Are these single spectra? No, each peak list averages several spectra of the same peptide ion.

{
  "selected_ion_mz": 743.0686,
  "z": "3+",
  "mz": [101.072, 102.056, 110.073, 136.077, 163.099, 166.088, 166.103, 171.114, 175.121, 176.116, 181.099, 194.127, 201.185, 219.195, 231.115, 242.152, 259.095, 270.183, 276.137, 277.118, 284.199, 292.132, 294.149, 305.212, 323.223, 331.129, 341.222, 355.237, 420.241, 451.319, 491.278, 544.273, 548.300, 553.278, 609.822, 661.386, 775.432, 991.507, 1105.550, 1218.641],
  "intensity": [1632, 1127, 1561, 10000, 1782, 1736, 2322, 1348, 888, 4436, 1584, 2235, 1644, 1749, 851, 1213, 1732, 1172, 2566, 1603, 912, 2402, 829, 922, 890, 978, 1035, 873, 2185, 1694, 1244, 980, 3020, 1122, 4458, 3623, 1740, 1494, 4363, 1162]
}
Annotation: y1 +F = 166.088, y2 +Q = 294.149, b1 +[iTRAQ8plex]-D = 420.241, b2 +A = 491.278, b3 +G = 548.300, b4 +I = 661.386, b5 +N = 775.432, b7 +TD = 991.507, b8 +N = 1105.550, b9 +I = 1218.641, y2-H2O = 276.137, y2-NH3 = 277.118, internal GI = 171.114, internal AGI = 242.152, internal GLV = 270.183, internal IVA = 284.199, internal YQ = 292.132, internal NTD = 331.129, internal VALG = 341.222, internal ALGL = 355.237, Imm-Q = 101.072, Imm-Y = 136.077, tag ion = 305.212
Peptide candidates:
1) [iTRAQ8plex]-DAGINTDNIVALGLVYQF | 0.99
Modified residues: an iTRAQ 8-plex tag on the N-terminus; Calculated mass: 2226.1839 Da; Source protein: Outer membrane porin C (ompC, P06996); Location: 350-367; Organism: Escherichia coli; Order not shown by the fragments: T6-D7, V10-Y16

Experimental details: The sample originates from Escherichia coli. Acquired with HCD fragmentation.